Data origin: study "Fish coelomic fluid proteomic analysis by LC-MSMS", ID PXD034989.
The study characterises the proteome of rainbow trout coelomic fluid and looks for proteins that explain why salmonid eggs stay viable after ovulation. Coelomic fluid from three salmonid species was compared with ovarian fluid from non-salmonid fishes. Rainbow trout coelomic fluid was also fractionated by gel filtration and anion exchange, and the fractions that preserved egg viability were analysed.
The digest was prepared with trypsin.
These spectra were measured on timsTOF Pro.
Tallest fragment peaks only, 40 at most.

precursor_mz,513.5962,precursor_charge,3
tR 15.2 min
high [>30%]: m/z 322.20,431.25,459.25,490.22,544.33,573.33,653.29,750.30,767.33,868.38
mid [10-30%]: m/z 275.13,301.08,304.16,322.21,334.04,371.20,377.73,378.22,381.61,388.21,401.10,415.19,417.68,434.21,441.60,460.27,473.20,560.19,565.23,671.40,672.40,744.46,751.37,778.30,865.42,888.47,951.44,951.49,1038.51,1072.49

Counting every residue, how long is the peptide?
Its length is 13 residues.

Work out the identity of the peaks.
304.16: y2
490.22: y4
653.29: y5
767.33: y6
868.38: y7
459.25: b4
671.40: b6
415.19: y3-H2O
473.20: y4-NH3
750.30: y6-NH3
377.73: b7-H2O++
431.25: a4

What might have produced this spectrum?
ALHHIVTNYGEER (very strong)

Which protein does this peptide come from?
Peptidoglycan recognition protein 2 (LOC116042871, A0A8D0DH17, Sander lucioperca), residues 100 to 112.

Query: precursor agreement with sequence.
Theory gives m/z 513.5952; the error is then +2.0 ppm.